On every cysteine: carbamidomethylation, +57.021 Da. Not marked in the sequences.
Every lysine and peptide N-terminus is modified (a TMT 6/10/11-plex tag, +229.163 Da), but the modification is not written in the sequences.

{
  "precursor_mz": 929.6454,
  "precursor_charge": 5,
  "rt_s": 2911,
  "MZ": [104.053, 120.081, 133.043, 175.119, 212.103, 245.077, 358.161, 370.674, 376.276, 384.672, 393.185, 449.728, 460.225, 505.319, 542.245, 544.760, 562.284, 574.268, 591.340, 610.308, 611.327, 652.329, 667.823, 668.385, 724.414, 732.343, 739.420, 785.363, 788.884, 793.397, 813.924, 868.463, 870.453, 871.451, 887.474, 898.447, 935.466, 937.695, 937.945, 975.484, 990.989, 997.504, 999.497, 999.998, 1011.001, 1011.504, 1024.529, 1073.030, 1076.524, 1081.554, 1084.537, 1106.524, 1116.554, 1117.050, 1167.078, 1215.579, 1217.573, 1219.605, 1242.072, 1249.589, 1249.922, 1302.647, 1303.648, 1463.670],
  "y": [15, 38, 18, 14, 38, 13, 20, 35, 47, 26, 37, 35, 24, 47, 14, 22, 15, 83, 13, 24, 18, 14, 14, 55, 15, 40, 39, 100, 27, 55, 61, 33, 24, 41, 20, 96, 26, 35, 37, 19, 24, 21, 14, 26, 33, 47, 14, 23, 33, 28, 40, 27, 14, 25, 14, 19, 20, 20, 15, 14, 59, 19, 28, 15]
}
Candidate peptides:
1. DDNPNLPPFQRPEAEAMCTSFQENPTSFLGHYLHEVAR	0.99
Modified residues: only the fixed ones
Elemental formula: C201[13C]4H304N55[15N]O64S2
Monoisotopic mass: 4643.1801 Da
Share of listed intensity explained: 51%
Bond coverage: 19 of 37
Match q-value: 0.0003
Order taken from the database: D1-D2, P4-N5, P7-E15, E23-N24, P25-L29, H34-A37
Ions assigned: 785.363 -> b5 | 898.447 -> b6 | 574.268 -> b3 | 813.924 -> y14++ | 1249.922 -> y32+++ 13C | 1011.504 -> b16++ 13C | 120.081 -> F immonium | 212.103 -> internal NP | 1011.001 -> b16++ | 1076.524 -> b17++ | 1081.554 -> y9 | 999.998 -> y17++ 13C | 935.466 -> y16++ | 1117.050 -> y19++ 13C | 870.453 -> y7-NH3 | 460.225 -> b2 | 990.989 -> y17-NH3++ | 1073.030 -> y18++ | 887.474 -> y7 | 975.484 -> b15++ | 133.043 -> C(cam) immonium | 611.327 -> y5 | 1242.072 -> b20-NH3++ | 104.053 -> M immonium | 724.414 -> y6 | 175.119 -> y1 | 999.497 -> y17++ | 1249.589 -> y32+++ | 1116.554 -> y19++ | 1167.078 -> y20++ | 1024.529 -> y8

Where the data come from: Taxonomy: Rattus norvegicus. Sample details: material: adenohypophysis; multiplexed conditions: negative control and GnRH (gonadorelin) treated. The protease used was trypsin. The mass spectrometer used was Q Exactive HF, with HCD as the fragmentation method.